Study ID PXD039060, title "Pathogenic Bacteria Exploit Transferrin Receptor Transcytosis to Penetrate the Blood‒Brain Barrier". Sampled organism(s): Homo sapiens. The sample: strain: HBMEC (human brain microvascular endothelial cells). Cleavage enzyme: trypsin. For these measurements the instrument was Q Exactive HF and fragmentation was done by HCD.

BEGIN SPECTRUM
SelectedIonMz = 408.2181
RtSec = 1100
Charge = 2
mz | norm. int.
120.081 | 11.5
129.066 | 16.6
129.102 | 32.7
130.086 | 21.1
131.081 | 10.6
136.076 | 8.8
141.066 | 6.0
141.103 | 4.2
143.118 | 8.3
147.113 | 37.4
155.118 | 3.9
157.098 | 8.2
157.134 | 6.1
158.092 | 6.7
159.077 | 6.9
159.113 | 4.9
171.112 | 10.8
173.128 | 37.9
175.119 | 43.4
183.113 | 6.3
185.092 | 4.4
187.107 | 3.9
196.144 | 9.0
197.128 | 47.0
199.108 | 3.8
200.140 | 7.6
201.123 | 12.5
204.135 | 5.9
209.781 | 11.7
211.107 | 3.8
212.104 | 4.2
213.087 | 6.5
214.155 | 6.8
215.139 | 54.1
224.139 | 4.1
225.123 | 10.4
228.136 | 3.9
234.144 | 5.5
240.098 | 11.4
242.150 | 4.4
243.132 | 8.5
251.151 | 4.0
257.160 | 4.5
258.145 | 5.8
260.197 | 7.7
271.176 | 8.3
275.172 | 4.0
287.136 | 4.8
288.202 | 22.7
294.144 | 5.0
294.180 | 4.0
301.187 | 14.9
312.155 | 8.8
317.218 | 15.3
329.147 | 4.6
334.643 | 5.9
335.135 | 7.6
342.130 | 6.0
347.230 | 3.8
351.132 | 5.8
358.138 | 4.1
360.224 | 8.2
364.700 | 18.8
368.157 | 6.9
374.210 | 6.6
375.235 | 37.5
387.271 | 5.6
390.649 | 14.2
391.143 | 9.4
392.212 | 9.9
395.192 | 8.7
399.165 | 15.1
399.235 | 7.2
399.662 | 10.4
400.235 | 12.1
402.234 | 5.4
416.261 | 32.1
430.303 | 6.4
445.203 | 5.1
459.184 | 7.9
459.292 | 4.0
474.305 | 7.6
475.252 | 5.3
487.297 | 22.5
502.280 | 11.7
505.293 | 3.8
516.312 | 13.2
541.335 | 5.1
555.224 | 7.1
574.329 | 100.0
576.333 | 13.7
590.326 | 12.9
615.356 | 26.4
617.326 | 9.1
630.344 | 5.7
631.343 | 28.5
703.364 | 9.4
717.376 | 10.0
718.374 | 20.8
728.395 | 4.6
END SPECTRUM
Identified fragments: 157.098: a2, 158.092: y1-17, 175.119: y1, 185.092: b2, 271.176: y2-17, 288.202: y2, 364.700: y6^2, 387.271: y3, 516.312: y4, 631.343: y5, 728.395: y6
Ranking:
1. SPDEVLR | 85%
Formula: C34H58N10O13 | Theoretical neutral mass: 814.4185 Da | Error: +3.9 ppm | Explained intensity: 13% | Bonds covered: 6 of 6 | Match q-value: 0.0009 | Source protein: Pleckstrin homology-like domain family A member 2 (PHLDA2, Q53GA4) | Location: 3-9 | Taxon: Homo sapiens